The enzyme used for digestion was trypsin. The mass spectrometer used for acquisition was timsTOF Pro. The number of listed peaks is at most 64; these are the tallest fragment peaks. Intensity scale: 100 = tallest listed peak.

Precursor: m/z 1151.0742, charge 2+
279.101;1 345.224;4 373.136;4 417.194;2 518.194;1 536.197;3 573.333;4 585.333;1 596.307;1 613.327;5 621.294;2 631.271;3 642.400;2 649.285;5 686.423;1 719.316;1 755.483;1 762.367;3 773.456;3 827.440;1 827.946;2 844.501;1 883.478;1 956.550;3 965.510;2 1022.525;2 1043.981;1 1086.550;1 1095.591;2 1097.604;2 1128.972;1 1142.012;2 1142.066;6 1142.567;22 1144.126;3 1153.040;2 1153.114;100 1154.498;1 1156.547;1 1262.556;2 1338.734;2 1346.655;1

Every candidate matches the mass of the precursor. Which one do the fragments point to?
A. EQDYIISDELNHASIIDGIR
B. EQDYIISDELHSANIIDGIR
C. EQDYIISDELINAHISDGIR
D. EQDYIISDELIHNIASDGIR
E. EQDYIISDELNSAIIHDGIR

Best fit: A
The number of matched b and y ions is 13 for A, 11 for B, 9 for C, 9 for D and 9 for E.

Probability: 0.99
Annotated peaks: 345.224 y3, 373.136 b3, 518.194 b4-H2O, 536.197 b4, 573.333 y5, 631.271 b5-H2O, 649.285 b5, 686.423 y6, 762.367 b6, 773.456 y7, 844.501 y8, 883.478 y16 2+, 1022.525 y18 2+, 1086.550 y19 2+, 1095.591 y10, 1142.066 precursor-H2O 2+, 1142.567 precursor-NH3 2+